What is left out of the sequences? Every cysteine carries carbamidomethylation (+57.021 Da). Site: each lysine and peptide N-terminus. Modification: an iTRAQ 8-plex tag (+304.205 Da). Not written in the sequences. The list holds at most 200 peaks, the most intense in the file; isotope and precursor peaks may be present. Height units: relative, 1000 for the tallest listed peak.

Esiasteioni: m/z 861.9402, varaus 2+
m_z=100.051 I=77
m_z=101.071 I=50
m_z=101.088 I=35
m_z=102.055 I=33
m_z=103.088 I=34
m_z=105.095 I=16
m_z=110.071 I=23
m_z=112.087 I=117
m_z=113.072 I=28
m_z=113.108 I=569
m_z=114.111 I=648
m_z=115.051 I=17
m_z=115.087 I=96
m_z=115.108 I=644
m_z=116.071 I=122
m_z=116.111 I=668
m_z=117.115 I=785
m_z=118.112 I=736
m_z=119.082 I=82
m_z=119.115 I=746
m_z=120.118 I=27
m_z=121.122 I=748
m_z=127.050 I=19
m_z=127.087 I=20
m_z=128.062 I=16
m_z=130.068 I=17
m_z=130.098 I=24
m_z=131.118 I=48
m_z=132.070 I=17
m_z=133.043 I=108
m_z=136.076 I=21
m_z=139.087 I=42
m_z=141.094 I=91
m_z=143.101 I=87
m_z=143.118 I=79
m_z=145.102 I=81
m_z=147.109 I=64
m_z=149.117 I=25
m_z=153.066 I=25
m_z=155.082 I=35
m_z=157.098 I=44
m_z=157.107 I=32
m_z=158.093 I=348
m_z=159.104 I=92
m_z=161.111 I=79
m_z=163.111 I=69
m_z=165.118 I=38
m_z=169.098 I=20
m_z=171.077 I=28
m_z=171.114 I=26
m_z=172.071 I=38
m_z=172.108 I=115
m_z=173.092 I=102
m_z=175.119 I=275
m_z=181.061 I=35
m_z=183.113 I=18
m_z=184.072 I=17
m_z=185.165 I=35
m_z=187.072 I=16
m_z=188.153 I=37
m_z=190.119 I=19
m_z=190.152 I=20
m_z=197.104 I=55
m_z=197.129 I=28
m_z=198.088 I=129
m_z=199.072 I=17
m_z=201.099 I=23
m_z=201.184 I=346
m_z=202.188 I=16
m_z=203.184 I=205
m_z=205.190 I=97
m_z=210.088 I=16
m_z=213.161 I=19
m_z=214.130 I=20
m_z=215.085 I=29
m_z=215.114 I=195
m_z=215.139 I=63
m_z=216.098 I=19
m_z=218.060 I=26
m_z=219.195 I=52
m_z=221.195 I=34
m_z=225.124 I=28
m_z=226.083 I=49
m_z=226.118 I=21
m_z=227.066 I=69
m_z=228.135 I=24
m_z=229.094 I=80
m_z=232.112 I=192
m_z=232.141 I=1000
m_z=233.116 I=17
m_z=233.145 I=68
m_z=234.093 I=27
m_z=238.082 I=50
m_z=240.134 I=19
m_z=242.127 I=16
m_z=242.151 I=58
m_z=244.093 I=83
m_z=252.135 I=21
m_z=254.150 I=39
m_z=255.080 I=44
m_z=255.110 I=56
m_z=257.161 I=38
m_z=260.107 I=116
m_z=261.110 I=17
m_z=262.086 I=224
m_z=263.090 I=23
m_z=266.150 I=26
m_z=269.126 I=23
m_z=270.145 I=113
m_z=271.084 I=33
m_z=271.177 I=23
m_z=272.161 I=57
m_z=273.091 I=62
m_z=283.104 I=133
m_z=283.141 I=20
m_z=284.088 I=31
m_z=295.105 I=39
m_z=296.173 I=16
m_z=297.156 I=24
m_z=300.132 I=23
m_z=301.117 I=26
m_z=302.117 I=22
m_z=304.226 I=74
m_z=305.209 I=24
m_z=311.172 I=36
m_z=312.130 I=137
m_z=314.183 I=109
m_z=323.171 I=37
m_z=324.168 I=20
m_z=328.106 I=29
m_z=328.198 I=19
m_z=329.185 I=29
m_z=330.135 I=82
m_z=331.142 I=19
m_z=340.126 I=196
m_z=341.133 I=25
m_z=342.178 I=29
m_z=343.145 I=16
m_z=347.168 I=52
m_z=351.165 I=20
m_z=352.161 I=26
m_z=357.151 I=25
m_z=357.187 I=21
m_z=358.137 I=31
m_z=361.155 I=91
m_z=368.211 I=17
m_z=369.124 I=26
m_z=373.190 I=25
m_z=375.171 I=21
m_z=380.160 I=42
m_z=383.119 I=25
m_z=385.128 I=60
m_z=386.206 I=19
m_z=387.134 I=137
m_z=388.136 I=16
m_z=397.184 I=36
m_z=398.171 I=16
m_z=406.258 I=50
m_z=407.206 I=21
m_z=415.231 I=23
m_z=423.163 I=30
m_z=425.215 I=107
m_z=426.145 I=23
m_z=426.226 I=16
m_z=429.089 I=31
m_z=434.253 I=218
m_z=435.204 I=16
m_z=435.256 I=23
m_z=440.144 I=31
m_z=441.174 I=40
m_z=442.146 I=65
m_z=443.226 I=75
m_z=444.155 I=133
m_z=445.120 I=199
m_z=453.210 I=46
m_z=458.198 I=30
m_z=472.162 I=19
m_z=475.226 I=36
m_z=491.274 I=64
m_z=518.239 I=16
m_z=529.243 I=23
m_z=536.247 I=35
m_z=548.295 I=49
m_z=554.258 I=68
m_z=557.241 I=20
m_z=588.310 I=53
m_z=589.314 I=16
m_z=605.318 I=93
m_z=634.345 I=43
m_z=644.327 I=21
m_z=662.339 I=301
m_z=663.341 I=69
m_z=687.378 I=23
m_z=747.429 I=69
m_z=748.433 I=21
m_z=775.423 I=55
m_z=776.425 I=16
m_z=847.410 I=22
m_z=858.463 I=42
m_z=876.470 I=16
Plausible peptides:
* EGGGGITCVLQDGR (99%)
Chemical formula: C63[13C]7H119N22[15N]O25S
Calculated monoisotopic mass: 1721.8673 Da
Precursor error: -0.9 ppm
Bond coverage: 13 of 13
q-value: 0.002
Source protein: Oxygen-dependent coproporphyrinogen-III oxidase, mitochondrial (Cpox, Q3B7D0)
Position in protein: 174-187
Order not fixed by the main ion series: none
Ions assigned:
* 101.07 = immonium Q
* 102.06 = immonium E
* 112.09 = immonium R-NH3
* 113.11 = reporter ion
* 114.11 = reporter ion
* 115.11 = reporter ion
* 116.11 = reporter ion
* 117.12 = reporter ion
* 118.11 = reporter ion
* 119.12 = reporter ion
* 120.12 = reporter ion
* 121.12 = reporter ion
* 133.04 = immonium C(cam)
* 157.11 = y1-H2O
* 158.09 = y1-NH3
* 172.07 = internal-GGG
* 175.12 = y1
* 214.13 = y2-H2O
* 215.11 = y2-NH3
* 228.14 = internal-GGI
* 229.09 = internal-GGGG
* 232.14 = y2
* 233.15 = y2 iso1
* 254.15 = internal-GIT-H2O
* 272.16 = internal-GIT
* 301.12 = internal-QDG
* 305.21 = cleaved tag
* 329.19 = internal-GGIT
* 330.14 = y3-NH3
* 331.14 = y3-NH3 iso1
* 343.15 = internal-TCV-H2O
* 347.17 = y3
* 361.16 = internal-TCV
* 373.19 = internal-CVL
* 375.17 = internal-ITC
* 406.26 = a1
* 434.25 = b1
* 435.26 = b1 iso1
* 458.20 = y4-NH3
* 475.23 = y4
* 491.27 = b2
* 548.30 = b3
* 588.31 = y5
* 589.31 = y5 iso1
* 605.32 = b4
* 634.35 = a5
* 644.33 = b5-H2O
* 662.34 = b5
* 663.34 = b5 iso1
* 687.38 = y6
* 747.43 = a6
* 748.43 = a6 iso1
* 775.42 = b6
* 776.43 = b6 iso1
* 847.41 = y7
* 858.46 = b7-H2O
* 876.47 = b7

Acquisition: Sample source (organism): Rattus rattus. Sample conditions: material: INS-1E insulinoma cells; strain: INS-1E. The proteins had been digested by trypsin. Fragmentation: HCD; instrument: LTQ Orbitrap Velos.